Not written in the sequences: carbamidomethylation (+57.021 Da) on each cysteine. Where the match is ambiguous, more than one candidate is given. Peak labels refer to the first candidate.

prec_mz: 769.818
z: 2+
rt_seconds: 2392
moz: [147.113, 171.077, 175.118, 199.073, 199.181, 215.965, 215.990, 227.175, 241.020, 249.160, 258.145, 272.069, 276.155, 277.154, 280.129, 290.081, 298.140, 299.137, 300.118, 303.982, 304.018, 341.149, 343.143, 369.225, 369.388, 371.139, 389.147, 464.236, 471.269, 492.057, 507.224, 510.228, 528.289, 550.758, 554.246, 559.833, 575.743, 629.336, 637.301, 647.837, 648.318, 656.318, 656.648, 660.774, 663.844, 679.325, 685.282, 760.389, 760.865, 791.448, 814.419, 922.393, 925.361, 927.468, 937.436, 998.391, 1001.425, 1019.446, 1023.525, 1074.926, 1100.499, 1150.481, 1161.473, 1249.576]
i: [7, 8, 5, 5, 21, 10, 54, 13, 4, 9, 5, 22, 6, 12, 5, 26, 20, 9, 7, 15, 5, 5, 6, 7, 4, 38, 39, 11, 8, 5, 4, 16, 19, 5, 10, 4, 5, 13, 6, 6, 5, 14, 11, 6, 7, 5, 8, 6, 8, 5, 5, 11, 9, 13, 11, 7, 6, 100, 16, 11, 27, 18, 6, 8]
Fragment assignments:
  147.113 y1 +K
  507.224 y5
  922.393 y10
  1019.446 y11 +P
  510.228 y11++
  1150.481 y12 +M
  575.743 y12++
  1249.576 y13 +V
  290.081 b2 +EC
  389.147 b3 +V
  1001.425 y11-H2O
  272.069 b2-H2O
  371.139 b3-H2O
  343.143 int MPGG
Matches:
1. ECVMPGGETAGDMGK (fairly confident, 90%)
Mods: only the fixed ones; Matched intensity: 38%; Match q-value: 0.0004; Observed mass: 1537.621 Da; Order taken from the database: E1-C2, G6-A10, G11-G14

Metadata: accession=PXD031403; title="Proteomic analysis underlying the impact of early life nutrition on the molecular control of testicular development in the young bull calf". Taxonomy: Bos taurus. Recorded for this sample: material: testes parenchyma. Proteins were subjected to digestion with trypsin. The mass spectrometer used was Q Exactive, with HCD as the fragmentation method.